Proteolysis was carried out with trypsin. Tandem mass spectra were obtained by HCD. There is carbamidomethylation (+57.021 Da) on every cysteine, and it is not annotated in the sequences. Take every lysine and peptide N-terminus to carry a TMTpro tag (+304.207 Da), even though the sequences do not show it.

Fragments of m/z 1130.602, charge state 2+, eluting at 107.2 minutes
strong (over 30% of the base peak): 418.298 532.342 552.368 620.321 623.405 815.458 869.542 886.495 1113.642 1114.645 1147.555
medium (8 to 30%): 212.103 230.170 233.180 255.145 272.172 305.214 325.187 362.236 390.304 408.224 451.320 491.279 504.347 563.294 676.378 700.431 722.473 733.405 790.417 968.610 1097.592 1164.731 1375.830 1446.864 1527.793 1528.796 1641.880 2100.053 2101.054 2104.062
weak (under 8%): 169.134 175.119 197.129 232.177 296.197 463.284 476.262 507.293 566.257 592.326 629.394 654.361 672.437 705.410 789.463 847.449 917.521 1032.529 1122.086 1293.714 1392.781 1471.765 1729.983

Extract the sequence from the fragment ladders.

For precursor m/z 1130.602 and charge 2+: neutral mass 2259.189 Da.

y ions read from the C-terminal end; the starting point is water plus a proton (19.018):
y1 175.119: +156.101 = R
y2 272.172: +97.053 = P
y4 476.262: +204.090 = maybe F + G; order not shown
y5 563.294: +87.032 = S
y6 676.378: +113.084 = L/I
y7 789.463: +113.085 = L/I
y8 917.521: +128.058 = Q
y10 1113.642: +196.121 = maybe P + V; order not shown
y(n) 1527.793: +414.151 = a gap (residues unknown)
Subtracting the last y ion from MH+: 732.40 = a gap (residues unknown)

We read the b series from the N-terminus, starting from a proton (1.007):
b1 362.236: +361.229 = G with the terminal +304.21
b2 491.279: +129.043 = E
b3 620.321: +129.042 = E
b4 733.405: +113.084 = L/I
b(n) 847.449: +114.044 = tentatively N, or G + G
b(n) 1032.529: +185.080 = maybe A + N, or G + Q; order not shown
b(n) 1147.555: +115.026 = D

These steps get as far as GEEL[114.044 Da][185.080 Da]D[196.121 Da]QLLS[204.090 Da]PR, leaving the gaps open. Read L as L or I.

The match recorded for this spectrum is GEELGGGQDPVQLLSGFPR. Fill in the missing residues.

- GG: calculated 114.043, observed 114.044
- GQ: calculated 185.080, observed 185.080
- PV: calculated 196.121, observed 196.121
- GF: calculated 204.090, observed 204.090
Whole peptide: calculated 2259.182 Da, measured 2259.189.

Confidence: 0.99
Peaks accounted for:
y10 M+1 1114.645
y10 1113.642
b9 1147.555
b3 620.321
whole tag 305.214
b4 733.405
b2 491.279
y2-NH3 255.145
y15 M+1 1528.796
y2 272.172
y5 563.294
b1 362.236
y6 676.378
internal PVQ 325.187
y15 1527.793
y4 476.262
p-NH3++ 1122.086
a3 592.326
y7 789.463
b8 1032.529
a2 463.284
a4 705.410
y8 917.521
b6 847.449
y1 175.119
Likely interfering peptide: LNPADAPNPVVFVATK (2+), giving y1 451.320, b2 532.342, y2 552.368, y3 623.405, b3 629.394, b4 700.431, y4 722.473, b5 815.458, y5 869.542, b6 886.495, y6 968.610, b8 1097.592, y8 1164.731, b10 1293.714, y10 1375.830, b11 1392.781, y11 1446.864, y14 1729.983